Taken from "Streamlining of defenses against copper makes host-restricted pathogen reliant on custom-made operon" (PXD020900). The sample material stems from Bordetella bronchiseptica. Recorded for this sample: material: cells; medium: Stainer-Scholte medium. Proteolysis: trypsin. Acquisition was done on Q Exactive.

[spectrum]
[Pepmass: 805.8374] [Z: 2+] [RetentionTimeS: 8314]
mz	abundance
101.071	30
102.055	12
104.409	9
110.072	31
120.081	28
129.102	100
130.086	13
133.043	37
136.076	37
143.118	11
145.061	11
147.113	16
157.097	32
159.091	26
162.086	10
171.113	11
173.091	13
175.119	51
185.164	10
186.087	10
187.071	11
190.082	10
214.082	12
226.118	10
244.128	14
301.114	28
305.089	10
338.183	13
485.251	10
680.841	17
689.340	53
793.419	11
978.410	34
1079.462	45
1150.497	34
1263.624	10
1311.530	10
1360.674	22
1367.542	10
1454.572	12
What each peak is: -
Peptide call: none found